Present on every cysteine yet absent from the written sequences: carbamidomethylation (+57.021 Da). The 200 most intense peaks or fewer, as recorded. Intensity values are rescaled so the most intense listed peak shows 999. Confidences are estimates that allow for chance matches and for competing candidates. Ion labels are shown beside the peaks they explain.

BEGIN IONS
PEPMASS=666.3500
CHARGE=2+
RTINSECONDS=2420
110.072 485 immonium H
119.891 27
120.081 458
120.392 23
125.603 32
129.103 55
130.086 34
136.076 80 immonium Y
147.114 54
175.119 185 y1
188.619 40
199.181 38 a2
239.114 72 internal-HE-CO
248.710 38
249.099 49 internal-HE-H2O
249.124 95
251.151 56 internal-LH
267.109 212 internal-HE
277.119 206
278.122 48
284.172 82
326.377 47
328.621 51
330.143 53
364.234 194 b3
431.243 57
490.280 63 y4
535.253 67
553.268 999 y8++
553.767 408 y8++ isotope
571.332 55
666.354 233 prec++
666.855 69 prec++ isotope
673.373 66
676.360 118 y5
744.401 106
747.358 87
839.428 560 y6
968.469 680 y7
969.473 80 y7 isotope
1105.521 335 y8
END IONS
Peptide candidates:
1. LLHEYWMALR - 99%
Modified residues: none
Monoisotopic mass: 1330.6856 Da
Intensity explained: 73%
Cleavages seen: 6 of 9
Protein match: E3 ubiquitin-protein ligase SHPRH (SHPRH, Q149N8)
Position in protein: 1337-1346
Measured neutral mass: 1330.685 Da
Residues the ladder does not order: M7-L9

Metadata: The biological source of the sample is Homo sapiens. The digestion used trypsin. MS/MS fragmentation: HCD.